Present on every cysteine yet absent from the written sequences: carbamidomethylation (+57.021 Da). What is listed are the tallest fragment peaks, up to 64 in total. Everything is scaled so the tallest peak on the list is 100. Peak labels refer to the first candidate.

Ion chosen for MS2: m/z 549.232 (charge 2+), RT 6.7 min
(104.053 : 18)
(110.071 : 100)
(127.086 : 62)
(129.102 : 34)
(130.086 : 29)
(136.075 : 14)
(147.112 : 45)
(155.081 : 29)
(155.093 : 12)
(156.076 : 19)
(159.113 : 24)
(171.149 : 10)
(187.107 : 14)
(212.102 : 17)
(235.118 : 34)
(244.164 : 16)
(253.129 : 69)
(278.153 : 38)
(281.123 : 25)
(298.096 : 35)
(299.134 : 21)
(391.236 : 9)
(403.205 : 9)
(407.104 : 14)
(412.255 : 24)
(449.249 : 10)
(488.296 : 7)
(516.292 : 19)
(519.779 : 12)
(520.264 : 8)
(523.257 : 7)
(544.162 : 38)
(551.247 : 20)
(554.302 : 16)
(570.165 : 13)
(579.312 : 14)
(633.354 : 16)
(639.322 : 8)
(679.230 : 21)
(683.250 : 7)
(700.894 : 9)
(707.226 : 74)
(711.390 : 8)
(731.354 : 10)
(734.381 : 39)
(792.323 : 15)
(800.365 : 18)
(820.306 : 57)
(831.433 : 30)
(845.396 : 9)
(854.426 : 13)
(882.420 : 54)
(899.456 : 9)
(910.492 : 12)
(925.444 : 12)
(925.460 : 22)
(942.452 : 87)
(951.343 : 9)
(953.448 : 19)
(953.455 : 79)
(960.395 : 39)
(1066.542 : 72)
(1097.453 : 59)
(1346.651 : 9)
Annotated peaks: y1 +K at 147.112, y2 +M at 278.153, y3 +L at 391.236, y4 +Y at 554.302, y6 +MD at 800.365, y7 +C at 960.395, b2 +HC at 298.096, b4 +MD at 544.162, b5 +Y at 707.226, b6 +L at 820.306, b7 +M at 951.343, y1-H2O at 129.102, y1-NH3 at 130.086, a5 at 679.230, precursor at 1097.453, internal CMD at 407.104, internal CMDY at 570.165, immonium M at 104.053, immonium H at 110.071, immonium Y at 136.075
Call: HCMDYLMK (99%)
Modified residues: only the fixed ones
Intensity explained: 40%
Cleavages seen: 6 of 7
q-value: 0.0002
Measured neutral mass: 1096.449 Da
Order taken from the database: M3-D4

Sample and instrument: Enzyme used for proteolysis: trypsin. Measured on Orbitrap Fusion Lumos.